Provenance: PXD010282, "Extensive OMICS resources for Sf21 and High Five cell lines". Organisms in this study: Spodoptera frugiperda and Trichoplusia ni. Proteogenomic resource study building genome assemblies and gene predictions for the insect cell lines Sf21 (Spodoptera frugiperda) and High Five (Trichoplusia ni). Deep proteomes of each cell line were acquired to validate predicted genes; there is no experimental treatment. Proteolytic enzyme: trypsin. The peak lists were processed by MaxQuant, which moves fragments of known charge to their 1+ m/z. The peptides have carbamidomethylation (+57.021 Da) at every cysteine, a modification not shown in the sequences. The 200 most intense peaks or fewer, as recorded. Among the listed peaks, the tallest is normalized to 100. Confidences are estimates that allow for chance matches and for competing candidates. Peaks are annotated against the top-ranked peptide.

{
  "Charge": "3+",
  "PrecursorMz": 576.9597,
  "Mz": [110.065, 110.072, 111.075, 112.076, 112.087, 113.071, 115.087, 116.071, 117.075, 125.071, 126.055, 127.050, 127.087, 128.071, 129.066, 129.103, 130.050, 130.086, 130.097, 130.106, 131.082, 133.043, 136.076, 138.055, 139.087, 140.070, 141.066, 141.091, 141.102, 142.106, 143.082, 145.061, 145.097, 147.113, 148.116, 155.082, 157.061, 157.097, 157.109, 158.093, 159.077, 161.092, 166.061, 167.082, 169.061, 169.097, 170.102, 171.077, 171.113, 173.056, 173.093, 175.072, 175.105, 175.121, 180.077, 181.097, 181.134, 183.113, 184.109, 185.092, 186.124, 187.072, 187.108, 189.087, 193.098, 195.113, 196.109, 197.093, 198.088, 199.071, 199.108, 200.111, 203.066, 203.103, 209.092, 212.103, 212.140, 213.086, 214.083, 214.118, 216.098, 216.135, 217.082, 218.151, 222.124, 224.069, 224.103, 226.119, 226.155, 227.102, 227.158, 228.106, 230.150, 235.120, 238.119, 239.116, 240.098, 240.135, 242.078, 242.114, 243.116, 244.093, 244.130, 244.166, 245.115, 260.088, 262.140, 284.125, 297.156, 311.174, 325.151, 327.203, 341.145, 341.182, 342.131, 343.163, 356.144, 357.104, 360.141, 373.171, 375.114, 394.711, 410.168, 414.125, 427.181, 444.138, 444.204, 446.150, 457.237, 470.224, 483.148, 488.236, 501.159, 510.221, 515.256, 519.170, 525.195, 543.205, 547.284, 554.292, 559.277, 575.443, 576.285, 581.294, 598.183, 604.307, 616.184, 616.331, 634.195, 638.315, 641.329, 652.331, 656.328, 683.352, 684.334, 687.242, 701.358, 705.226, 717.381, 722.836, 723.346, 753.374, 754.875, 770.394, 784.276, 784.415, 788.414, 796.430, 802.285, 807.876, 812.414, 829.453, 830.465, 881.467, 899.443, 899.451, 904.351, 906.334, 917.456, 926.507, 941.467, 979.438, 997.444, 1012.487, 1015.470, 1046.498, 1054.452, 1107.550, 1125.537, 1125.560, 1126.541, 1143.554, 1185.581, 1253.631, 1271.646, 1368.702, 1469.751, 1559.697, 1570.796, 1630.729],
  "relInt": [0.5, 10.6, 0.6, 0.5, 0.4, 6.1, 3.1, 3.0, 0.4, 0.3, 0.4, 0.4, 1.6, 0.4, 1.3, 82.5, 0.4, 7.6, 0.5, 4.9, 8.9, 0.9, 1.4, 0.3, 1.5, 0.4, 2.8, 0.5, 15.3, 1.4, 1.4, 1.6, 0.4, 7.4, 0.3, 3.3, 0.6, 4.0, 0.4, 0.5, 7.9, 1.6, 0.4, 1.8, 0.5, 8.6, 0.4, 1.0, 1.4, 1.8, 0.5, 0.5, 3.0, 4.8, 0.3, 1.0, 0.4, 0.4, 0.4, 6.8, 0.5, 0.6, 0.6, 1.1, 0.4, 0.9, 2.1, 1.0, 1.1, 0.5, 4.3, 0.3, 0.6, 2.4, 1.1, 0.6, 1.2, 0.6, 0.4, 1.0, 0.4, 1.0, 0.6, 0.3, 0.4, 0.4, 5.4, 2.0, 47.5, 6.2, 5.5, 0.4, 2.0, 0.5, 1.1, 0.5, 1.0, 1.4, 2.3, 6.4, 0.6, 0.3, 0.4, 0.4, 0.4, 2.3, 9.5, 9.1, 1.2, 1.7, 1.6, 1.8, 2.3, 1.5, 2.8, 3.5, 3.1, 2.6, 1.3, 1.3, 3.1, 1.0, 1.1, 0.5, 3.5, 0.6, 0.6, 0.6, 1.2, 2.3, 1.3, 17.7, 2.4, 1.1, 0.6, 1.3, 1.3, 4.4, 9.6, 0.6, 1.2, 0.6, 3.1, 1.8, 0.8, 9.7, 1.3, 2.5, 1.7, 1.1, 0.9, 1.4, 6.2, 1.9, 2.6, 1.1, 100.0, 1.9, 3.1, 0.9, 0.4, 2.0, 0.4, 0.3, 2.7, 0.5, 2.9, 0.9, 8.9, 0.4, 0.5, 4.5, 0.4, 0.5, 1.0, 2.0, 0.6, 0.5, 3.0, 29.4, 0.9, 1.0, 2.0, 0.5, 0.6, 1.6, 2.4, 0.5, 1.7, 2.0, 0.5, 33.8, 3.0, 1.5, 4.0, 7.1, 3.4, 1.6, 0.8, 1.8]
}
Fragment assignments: 147.113 y1 +K, 262.140 y2 +D, 488.236 y4 +PE, 616.331 y5 +K, 717.381 y6 +T, 788.414 y7 +A, 394.711 y7²⁺, 917.456 y8 +E, 1046.498 y9 +E, 1143.554 y10 +P, 1271.646 y11 +K, 1368.702 y12 +P, 1469.751 y13 +T, 1570.796 y14 +T, 159.077 b2 +GT, 812.414 b8, 941.467 b9 +E, 1012.487 b10 +A, 129.103 y1-H2O, 130.086 y1-NH3, 244.130 y2-H2O, 245.115 y2-NH3, 373.171 y3-H2O, 470.224 y4-H2O, 899.451 y8-H2O, 1125.537 y10-H2O, 1253.631 y11-H2O, 141.066 b2-H2O, 242.114 b3-H2O, 343.163 b4-H2O, 131.082 a2, 784.415 a8, 327.203 TPK internal, 342.131 PED internal, 356.144 PEE internal, 427.181 PEEA internal, 581.294 PKPEE internal, 652.331 PKPEEA internal, 656.328 PEEATK internal, 148.116 y1 iso1, 243.116 b3-H2O iso1, 1126.541 y10-H2O iso1
Sequence: GTTTPKPEEATKPEDK, secure, 99%
Monoisotopic mass: 1727.8578 Da
Precursor mass error: -0.3 ppm
Matched intensity: 36%
Bond coverage: 13 of 15
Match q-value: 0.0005
Observed mass: 1727.857 Da
Stretches of unproven order: G1-T2, P13-E14